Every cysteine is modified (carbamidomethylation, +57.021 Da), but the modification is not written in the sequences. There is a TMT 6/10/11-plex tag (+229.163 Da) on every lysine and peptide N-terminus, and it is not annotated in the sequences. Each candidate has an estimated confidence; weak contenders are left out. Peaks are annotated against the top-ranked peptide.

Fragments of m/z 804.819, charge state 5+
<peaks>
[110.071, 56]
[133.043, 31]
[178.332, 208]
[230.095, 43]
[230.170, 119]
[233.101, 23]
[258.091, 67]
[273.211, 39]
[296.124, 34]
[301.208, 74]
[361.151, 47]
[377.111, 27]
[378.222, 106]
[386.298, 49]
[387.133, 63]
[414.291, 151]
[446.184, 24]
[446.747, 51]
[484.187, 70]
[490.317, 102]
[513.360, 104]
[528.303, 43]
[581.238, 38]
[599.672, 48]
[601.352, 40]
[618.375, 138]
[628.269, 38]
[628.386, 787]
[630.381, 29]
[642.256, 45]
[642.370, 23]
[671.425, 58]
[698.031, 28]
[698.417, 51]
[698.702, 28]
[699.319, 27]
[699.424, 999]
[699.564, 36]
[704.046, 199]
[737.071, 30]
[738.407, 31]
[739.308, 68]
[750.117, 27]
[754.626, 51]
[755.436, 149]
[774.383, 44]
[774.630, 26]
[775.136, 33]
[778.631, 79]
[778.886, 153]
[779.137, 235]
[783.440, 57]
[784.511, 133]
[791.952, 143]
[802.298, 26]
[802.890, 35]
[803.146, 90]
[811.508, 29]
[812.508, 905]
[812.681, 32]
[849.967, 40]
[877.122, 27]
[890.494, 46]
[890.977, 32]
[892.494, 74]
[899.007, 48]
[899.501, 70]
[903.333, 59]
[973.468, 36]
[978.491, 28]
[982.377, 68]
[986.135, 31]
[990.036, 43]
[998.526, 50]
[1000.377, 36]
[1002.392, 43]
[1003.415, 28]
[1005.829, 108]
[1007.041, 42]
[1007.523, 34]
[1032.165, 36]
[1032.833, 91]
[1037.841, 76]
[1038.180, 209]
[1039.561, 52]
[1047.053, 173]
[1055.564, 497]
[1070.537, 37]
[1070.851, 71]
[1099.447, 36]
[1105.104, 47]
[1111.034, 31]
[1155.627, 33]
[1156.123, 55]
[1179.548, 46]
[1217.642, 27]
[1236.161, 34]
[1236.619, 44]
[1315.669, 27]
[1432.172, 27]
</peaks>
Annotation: 699.424 b5 | 812.508 b6 | 628.386 b4 | 1055.564 y13++ | 1038.180 y22+++ 13C | 704.046 y13+++ | 1047.053 y13-NH3++ | 414.291 b2 | 755.436 y4 | 791.952 y8++ | 618.375 y3 | 784.511 a6 | 230.170 tag ion | 378.222 y4++ | 513.360 b3 | 490.317 y2 | 1037.841 y22+++ | 301.208 b1 | 892.494 y5 | 899.501 y10++ 13C | 484.187 internal-PPCE | 258.091 internal-PC | 387.133 internal-PCE | 671.425 a5 | 783.440 y8-NH3++ | 110.071 Imm-H | 1156.123 y15++ 13C | 1039.561 y6 | 446.747 y5++ | 998.526 y12-NH3++ | 386.298 a2 | 599.672 y10+++ | 899.007 y10++ | 361.151 internal-CTV | 1105.104 y14++ | 890.494 y10-NH3++ | 642.256 internal-PPCESA | 528.303 y8+++ | 230.095 internal-PC-CO | 1007.041 y12++ | 601.352 y3-NH3 | 273.211 a1 | 581.238 internal-PPPCE | 1155.627 y15++ | 133.043 Imm-C(cam) | 738.407 y4-NH3 | 737.071 y14+++ | 377.111 internal-CES
Likeliest peptide: AIVDALPPPCESACTVPTDVDKWFHHQKN
Match probability: 99%
Elemental formula: C171[13C]12H282N43[15N]3O51S2; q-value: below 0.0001

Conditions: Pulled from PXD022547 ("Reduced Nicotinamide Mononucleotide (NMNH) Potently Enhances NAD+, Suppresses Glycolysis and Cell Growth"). The sample was sourced from Homo sapiens. Experimental condition: material: cultured cells. Proteins were cut into peptides with trypsin. The measurements used Orbitrap Fusion Lumos as the mass spectrometer and HCD for fragmentation.